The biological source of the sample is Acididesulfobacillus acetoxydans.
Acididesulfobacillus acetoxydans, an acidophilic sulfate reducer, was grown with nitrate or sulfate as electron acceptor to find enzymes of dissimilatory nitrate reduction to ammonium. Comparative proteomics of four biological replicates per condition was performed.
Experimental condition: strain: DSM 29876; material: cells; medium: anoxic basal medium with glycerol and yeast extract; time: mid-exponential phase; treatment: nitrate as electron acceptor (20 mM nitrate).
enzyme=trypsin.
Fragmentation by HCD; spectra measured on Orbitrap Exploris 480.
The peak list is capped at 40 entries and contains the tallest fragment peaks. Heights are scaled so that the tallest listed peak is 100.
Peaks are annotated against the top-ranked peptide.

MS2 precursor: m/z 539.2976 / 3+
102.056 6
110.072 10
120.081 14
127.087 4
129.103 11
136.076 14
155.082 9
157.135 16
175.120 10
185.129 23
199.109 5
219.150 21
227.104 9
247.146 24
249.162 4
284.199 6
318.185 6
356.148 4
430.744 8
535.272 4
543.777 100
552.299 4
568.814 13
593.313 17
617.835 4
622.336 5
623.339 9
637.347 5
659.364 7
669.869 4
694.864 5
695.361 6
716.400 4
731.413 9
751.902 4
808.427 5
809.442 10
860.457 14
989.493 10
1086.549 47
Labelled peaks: 175.120 = y1 | 731.413 = y6 | 860.457 = y7 | 989.493 = y8 | 1086.549 = y9 | 543.777 = y9(2+) | 593.313 = y10(2+) | 751.902 = y13(2+) | 185.129 = b2 | 284.199 = b3 | 157.135 = a2 | 199.109 = int PE-28 | 219.150 = int VF-28 | 227.104 = int PE | 247.146 = int VF | 318.185 = int AVF | 356.148 = int PEE | 102.056 = E immonium | 120.081 = F immonium
Best candidate: LAVFVPEEAEEKVR
How sure: 0.99
Other candidates: nothing close
Mods: none; Formula: C73H118N18O23; Cleavages seen: 9 of 13; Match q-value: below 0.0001; Organism: Acididesulfobacillus acetoxydans; Stretches of unproven order: A9-V13